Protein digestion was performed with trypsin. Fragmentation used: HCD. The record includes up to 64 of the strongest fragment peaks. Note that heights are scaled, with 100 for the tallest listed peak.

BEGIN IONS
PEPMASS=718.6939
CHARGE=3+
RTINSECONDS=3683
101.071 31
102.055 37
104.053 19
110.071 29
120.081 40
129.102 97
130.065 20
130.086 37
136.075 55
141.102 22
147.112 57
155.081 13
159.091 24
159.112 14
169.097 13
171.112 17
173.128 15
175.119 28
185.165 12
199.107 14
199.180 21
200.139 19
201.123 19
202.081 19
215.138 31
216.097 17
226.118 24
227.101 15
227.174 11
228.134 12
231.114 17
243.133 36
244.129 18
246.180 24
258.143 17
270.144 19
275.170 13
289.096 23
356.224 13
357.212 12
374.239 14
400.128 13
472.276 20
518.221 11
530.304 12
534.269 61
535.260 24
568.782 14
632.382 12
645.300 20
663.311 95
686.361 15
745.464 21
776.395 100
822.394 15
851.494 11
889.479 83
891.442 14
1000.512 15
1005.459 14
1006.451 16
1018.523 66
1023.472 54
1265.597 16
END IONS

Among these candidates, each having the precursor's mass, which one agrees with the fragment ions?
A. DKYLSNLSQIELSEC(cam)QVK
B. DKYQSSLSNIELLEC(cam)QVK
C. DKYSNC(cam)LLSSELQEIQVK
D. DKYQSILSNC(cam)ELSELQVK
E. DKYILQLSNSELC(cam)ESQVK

B, that is, DKYQSSLSNIELLEC(cam)QVK.

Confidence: 99%
Peaks accounted for:
y1 147.11
y2 246.18
y3 374.24
y4 534.27
y5 663.31
y6 776.40
y7 889.48
y8 1018.52
b2 244.13
b7 822.39
b9 1023.47
b10^2+ 568.78
b11 1265.60
y1-H2O 129.10
y1-NH3 130.09
y3-NH3 357.21
y5-H2O 645.30
y8-H2O 1000.51
b2-H2O 226.12
b2-NH3 227.10
b4-NH3 518.22
b9-H2O 1005.46
b9-NH3 1006.45
SL-CO internal 173.13
LL-CO internal 199.18
NI-CO internal 200.14
SL internal 201.12
SN internal 202.08
IE-CO internal 215.14
QS internal 216.10
LL internal 227.17
NI internal 228.13
IE internal 243.13
C(cam)Q internal 289.10
imm. Q 101.07
imm. E 102.06
imm. Y 136.08